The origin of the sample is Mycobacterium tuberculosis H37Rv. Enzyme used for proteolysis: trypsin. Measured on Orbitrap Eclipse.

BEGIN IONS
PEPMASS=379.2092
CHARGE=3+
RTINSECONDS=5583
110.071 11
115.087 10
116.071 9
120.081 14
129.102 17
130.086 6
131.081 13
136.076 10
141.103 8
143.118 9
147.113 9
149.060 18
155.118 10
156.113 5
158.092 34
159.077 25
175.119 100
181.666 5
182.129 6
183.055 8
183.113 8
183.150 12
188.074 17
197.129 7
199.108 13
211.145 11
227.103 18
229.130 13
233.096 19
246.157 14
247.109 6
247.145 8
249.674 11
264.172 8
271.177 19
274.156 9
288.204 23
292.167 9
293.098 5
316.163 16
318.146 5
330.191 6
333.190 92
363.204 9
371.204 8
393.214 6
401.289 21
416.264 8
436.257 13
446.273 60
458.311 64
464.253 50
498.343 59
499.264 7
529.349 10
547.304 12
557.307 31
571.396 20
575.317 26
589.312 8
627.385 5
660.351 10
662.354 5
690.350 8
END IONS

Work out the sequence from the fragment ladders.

The precursor's neutral mass is 1134.606 Da, given m/z 379.2092 and charge 3+.

y ions in order from the C-terminus, measured from water plus a proton (19.018):
y1 175.119: +156.101 = R
y2 246.157: +71.038 = A
y3 333.190: +87.033 = S
y4 446.273: +113.083 = L/I
y5 575.317: +129.044 = E
Intact peptide (MH+) less the final y ion: 560.30 = a stretch of undetermined residues

b ladder from the N-terminus, baseline proton = 1.007:
b2 292.167: +291.160 = a gap consistent with K + Y
b3 393.214: +101.047 = T
b4 464.253: +71.039 = A
b6 690.350: +226.097 = a gap consistent with E + P

The complement of y 575.317 lies 97.05 from b 464.253: P

Together the steps give <gap 291.160>TAPELSAR, with each open stretch written as its mass. L is written for L/I.

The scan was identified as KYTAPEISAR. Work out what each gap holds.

The gap of 291.160 is KY, calculated 291.158.
Calculated mass 1134.603 Da; observed 1134.606 Da.

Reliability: 99%
Ion assignments: 131.081 (int(SA-CO)); 136.076 (immonium Y); 158.092 (y1-NH3); 159.077 (int(SA)); 175.119 (y1); 199.108 (int(PE-CO)); 227.103 (int(PE)); 229.130 (y2-NH3); 246.157 (y2); 264.172 (a2); 274.156 (b2-H2O); 292.167 (b2); 316.163 (y3-NH3); 333.190 (y3); 363.204 (y7-H2O^2+); 393.214 (b3); 436.257 (a4); 446.273 (y4); 464.253 (b4); 557.307 (y5-H2O); 575.317 (y5); 662.354 (a6); 690.350 (b6)